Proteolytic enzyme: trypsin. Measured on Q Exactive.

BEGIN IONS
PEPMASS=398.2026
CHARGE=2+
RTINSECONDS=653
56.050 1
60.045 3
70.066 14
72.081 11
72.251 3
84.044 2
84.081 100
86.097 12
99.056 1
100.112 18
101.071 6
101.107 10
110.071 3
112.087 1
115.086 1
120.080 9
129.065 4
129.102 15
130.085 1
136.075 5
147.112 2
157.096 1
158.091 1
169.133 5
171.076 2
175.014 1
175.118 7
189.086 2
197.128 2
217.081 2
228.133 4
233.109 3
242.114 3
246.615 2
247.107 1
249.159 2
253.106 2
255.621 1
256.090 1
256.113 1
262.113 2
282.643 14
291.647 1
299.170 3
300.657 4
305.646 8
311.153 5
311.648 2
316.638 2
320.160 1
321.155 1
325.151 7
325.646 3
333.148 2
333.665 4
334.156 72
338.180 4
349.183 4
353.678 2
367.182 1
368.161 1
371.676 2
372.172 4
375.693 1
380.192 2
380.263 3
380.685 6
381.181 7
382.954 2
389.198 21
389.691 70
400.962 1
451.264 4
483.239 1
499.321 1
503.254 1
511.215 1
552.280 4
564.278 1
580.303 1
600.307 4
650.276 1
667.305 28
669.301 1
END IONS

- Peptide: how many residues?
  Its length is 7 residues.

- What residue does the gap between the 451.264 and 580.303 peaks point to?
  Measured gap 129.039 versus residue mass 129.043: a match to glutamate (E).

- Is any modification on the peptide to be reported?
  Modifications to report: none.

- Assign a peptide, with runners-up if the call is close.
  AGSEIYR, confident

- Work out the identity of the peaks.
  389.691: parent-17^2+, 389.198: parent-18^2+, 86.097: Imm-L/I, 175.118: y1, 101.071: a2, 136.075: Imm-Y, 451.264: y3, 129.065: b2, 338.180: y2, 60.045: Imm-S, 84.044: Imm-E-18, 353.678: y6-18^2+, 112.087: Imm-R-17, 321.155: y2-17, 580.303: y4, 158.091: y1-17